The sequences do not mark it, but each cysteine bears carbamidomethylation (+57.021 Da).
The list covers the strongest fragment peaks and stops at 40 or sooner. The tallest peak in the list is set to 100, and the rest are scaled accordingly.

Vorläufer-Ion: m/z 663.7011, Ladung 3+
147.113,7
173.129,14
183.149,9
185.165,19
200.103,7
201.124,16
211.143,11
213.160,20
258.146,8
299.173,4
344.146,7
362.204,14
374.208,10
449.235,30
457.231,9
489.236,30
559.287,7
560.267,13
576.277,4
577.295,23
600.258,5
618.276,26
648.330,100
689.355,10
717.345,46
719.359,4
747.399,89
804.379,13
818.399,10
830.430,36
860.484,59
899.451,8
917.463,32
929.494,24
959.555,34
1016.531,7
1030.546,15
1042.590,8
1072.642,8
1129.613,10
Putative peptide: ISPLYDEVIVLVAQSSQK - firm
Modifications: none; Intensity explained: 90%; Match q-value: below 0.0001; Source protein: Phosphopantetheine adenylyltransferase (coaD, Q6MQ60); Position in protein: 25-42; Protein's organism: Bdellovibrio bacteriovorus; Observed mass: 1988.081 Da
Peak identities: y1 +K (147.113); y3 +SQ (362.204); y4 +S (449.235); y5 +Q (577.295); y6 +A (648.330); y7 +V (747.399); y7++ (374.208); y8 +L (860.484); y9 +V (959.555); y10 +I (1072.642); b2 +IS (201.124); b6 (689.355); b7 +E (818.399); b8 +V (917.463); b9 +I (1030.546); b10 +V (1129.613); y2-NH3 (258.146); y5-H2O (559.287); y5-NH3 (560.267); y17-H2O++ (929.494); b8-H2O (899.451); a2 (173.129); int(PL-CO) (183.149); int(VI-CO) (185.165); int(AQ) (200.103); int(PL) (211.143); int(VI) (213.160); int(VAQ) (299.173); int(DEV) (344.146); int(DEVI) (457.231); int(PLYD) (489.236); int(PLYDE) (618.276); int(PLYDEV) (717.345)

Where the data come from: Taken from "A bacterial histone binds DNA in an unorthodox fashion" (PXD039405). Recorded for this sample: organism: Bdellovibrio bacteriovorus; material: cells; extract: whole cell extract; method: Q Exactive, HCD, 120 min gradient. Protein digestion was performed with trypsin. Spectra were acquired by HCD fragmentation.